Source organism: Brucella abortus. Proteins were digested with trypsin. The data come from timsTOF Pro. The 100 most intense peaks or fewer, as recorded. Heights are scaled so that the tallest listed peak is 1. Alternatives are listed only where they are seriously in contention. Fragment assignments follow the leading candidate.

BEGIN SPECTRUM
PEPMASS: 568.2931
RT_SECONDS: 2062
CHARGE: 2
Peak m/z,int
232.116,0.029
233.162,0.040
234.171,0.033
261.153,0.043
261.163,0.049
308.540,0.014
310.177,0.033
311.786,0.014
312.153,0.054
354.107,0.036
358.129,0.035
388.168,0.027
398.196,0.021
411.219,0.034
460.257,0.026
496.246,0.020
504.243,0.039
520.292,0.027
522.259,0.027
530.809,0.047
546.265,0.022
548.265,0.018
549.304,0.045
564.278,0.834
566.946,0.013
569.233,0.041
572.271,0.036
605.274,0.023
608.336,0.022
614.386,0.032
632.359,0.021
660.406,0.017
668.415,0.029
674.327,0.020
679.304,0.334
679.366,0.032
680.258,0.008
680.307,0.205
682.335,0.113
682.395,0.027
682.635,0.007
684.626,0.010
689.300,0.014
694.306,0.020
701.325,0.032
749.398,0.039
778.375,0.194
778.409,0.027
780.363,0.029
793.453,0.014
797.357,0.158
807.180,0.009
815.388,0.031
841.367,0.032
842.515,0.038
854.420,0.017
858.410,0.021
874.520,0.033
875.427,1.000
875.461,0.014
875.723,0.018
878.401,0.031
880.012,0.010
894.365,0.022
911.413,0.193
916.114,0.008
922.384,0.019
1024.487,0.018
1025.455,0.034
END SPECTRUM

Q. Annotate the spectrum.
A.
- b(2), 261.163
- y(4)-H2O, 546.265
- y(4), 564.278
- internal PVDPY, 572.271
- y(5), 679.304
- y(5) 13C, 680.307
- y(6), 778.375
- y(7), 875.427

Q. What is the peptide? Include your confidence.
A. FLPVDPYER
Est. probability: 0.99

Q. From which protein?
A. Glutathione S-transferase family protein (BruAb1_1487, Q57C19), residues 80 to 88.

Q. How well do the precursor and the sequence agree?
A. From the calculated m/z, 568.2928, an error of +0.6 ppm follows.